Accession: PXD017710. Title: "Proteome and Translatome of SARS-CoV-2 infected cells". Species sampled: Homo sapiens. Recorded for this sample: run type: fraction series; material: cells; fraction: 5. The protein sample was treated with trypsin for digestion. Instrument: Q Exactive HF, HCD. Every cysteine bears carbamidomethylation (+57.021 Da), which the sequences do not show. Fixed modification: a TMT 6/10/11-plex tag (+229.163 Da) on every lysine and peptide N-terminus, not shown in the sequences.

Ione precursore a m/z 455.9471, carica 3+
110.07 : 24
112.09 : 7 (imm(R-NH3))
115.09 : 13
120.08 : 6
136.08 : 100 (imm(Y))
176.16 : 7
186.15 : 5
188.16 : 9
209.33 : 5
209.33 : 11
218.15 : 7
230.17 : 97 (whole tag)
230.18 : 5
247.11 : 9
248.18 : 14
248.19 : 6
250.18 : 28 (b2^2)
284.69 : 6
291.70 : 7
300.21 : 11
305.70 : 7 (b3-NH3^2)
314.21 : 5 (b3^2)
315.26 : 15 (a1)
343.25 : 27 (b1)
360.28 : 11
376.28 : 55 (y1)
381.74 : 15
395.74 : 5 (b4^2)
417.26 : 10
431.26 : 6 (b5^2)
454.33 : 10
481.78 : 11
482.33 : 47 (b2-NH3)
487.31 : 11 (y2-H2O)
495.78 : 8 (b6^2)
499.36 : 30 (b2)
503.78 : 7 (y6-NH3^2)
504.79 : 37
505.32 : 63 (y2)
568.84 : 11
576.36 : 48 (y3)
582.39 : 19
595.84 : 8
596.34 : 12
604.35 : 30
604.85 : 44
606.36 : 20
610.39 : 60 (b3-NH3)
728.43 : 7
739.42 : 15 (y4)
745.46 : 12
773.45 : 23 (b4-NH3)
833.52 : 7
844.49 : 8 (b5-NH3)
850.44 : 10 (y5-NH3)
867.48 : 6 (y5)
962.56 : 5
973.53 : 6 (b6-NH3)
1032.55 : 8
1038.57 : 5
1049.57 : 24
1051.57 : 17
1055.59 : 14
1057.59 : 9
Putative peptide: LRQYAEK
ID confidence: firm, 99%
Could also be: n/a
Chemical formula: C56[13C]8H106N14[15N]2O16; Theoretical neutral mass: 1364.8182 Da; Share of listed intensity explained: 59%; Bond coverage: 6 of 6; Source protein: Elongation factor 1-delta (EEF1D, P29692); Protein's organism: Homo sapiens; Neutral mass: 1364.819 Da; Residues the ladder does not order: none